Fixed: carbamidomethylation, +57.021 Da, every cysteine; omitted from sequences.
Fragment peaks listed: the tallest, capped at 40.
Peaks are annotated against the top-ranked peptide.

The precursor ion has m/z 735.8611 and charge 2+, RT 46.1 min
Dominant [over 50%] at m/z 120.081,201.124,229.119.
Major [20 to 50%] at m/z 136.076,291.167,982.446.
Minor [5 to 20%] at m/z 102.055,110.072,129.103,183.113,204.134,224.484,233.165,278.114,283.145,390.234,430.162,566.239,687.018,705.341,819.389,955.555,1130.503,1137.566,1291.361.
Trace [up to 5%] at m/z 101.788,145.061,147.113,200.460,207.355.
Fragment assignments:
147.113: y1 +K
204.134: y2 +G
291.167: y3 +S
390.234: y4 +V
705.341: y7 +AED
819.389: y8 +N
982.446: y9 +Y
229.119: b2 +EV
129.103: y1-H2O
102.055: a1
201.124: a2
145.061: int SG
278.114: int YN
120.081: Imm-F
136.076: Imm-Y
Potential peptides: {"EVLFYNAEDVSGK": "very strong, 99%"}
Chemical formula: C66H99N15O23
Calculated monoisotopic mass: 1469.7038 Da
Explained intensity: 74%
Cleavages seen: 8 of 12
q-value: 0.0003

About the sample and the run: Sample details: organism: Treponema pedis; material: cell pellet. Cleaved with trypsin. The mass spectrometer used for acquisition was Q Exactive.